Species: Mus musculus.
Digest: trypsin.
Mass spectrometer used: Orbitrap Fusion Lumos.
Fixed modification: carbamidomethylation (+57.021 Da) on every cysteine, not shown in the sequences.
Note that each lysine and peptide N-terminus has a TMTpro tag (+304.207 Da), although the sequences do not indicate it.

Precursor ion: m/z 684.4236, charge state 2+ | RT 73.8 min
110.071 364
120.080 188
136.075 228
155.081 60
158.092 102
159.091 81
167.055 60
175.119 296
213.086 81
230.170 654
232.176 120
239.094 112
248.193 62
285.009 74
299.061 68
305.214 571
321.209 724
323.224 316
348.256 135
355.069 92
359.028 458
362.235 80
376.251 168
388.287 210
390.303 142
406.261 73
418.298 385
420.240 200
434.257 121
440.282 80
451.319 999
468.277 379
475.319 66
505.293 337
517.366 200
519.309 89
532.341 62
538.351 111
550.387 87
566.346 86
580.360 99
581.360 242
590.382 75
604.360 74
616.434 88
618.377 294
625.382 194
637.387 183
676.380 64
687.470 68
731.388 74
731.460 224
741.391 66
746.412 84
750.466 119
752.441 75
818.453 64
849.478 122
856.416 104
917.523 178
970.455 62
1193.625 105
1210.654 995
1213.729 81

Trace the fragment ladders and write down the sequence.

At charge 2+, a precursor m/z of 684.4236 gives a neutral mass of 1366.833 Da.

Stepping through the y ions from the C-terminus, beginning from water plus a proton (19.018):
y1 451.319: +432.301 = K(+304.21)
y2 566.346: +115.027 = D
y3 637.387: +71.041 = A
y4 750.466: +113.079 = L/I
Intact peptide (MH+) less the final y ion: 617.37 = a gap that this step does not resolve

b-ion ladder, read starting at the N-terminus, from a single proton (1.007):
b1 376.251: +375.244 = A with the terminal +304.21
b2 505.293: +129.042 = E
b3 618.377: +113.084 = L/I
b4 731.460: +113.083 = L/I
b(n) 917.523: +186.063 = a mass that would fit W, or A + D, or E + G
Remainder from the last b ion to MH+ minus water: 432.31 = K(+304.21)

The match is AEIIADK (calculated mass 1366.832 Da). The steps do not tell L from I, so the letters chosen there are not shown by the ladders.

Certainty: confident, 99%
Ion assignments:
ion	m/z
y1	451.319
intact tag	305.214
b2	505.293
b3	618.377
b4	731.460
y3	637.387
b6	917.523
b1	376.251
a1	348.256
y4	750.466
y2	566.346
a3	590.382